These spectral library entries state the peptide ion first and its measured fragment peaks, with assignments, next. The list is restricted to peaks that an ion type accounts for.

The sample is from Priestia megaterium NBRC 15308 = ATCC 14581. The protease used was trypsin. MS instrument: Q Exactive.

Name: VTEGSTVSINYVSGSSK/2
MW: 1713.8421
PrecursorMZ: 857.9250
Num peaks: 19
129.102 35 y_1-H2O
130.087 18 y_1-NH3
147.112 41 y_1
173.128 32 a_2
183.113 39 b_2-H2O
201.123 27 b_2
288.120 24 int TEG
312.155 13 b_3-H2O
321.176 14 y_3
377.182 16 int NYV
378.199 15 y_4
456.207 10 b_5-H2O
465.230 90 y_5
478.233 20 int SINY
564.298 32 y_6
727.369 17 y_7
841.406 64 y_8
1041.519 100 y_10
1140.599 15 y_11
Confidence: almost certain

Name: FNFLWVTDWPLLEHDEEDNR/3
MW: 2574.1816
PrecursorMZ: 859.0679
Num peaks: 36
183.149 5 int PL-CO
201.123 3 int VT
211.144 10 int PL
234.124 8 a_2
245.092 17 b_2-NH3
258.160 10 int WV-CO
262.118 100 b_2
272.135 14 y_2-NH3
286.155 5 int WV
289.161 71 y_2
298.137 3 int VTD-H2O
300.170 7 int LW
302.115 5 int DW
316.149 2 int VTD
324.228 5 int PLL
375.202 6 int NFL
392.163 3 b_3-NH3
403.163 4 int TDW
404.187 5 y_3
409.187 29 b_3
447.240 2 int FLW
453.273 2 int PLLE
502.228 3 int WVTD
533.228 5 y_4
578.747 3 y_9++
662.274 22 y_5
705.357 2 int PLLEHD
768.340 3 y_12-NH3++
776.851 5 y_12++
914.360 27 y_7
1025.396 6 y_8-H2O
1043.401 22 y_8
1156.485 9 y_9
1269.566 7 y_10
1366.624 82 y_11
1552.699 5 y_12
Confidence: almost certain